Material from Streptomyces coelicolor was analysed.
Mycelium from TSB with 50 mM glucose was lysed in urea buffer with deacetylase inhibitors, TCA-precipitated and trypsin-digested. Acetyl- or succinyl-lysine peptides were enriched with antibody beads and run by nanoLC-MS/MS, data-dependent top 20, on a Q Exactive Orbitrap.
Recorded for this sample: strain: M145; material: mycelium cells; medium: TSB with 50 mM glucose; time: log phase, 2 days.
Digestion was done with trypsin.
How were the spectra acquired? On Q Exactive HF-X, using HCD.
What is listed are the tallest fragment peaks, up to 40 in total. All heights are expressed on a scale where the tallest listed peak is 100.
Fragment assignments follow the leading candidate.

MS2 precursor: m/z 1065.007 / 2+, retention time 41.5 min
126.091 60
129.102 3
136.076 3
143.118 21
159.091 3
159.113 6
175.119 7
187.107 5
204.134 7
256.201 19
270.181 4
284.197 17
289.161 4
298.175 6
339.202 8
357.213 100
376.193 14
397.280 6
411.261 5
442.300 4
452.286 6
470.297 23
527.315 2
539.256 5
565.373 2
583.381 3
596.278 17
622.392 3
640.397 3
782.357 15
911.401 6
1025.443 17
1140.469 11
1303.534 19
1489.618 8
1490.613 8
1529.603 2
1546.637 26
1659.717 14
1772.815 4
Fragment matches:
357.213  b3
126.091  imm K(ac)-NH3
1546.637  y12
470.297  b4
143.118  imm K(ac)
256.201  internal-K(+42.01)I-CO
1303.534  y10
284.197  internal-K(+42.01)I
596.278  y5
1025.443  y8
782.357  y6
1659.717  y13
376.193  y3
1140.469  y9
339.202  b3-H2O
1490.613  y11 M+1
1489.618  y11
175.119  y1
159.113  a2
452.286  b4-H2O
911.401  y7
397.280  internal-K(+42.01)IL
187.107  b2
539.256  y4
1772.815  y14
442.300  a4
289.161  y2
270.181  internal-VK(+42.01)
159.091  imm W
136.076  imm Y
640.397  b6
583.381  b5
622.392  b6-H2O
565.373  b5-H2O
1529.603  y12-NH3
Likeliest peptide: SVK(+42.01)ILGWYDNEWGYSNR (prob. 0.99)
Formula: C98H137N25O29
Calculated monoisotopic mass: 2128.0014 Da
Bond coverage: 15 of 16
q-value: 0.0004
From protein: Glyceraldehyde-3-phosphate dehydrogenase (gap, Q9Z518)
Position in protein: 308-324
Neutral mass: 2127.999 Da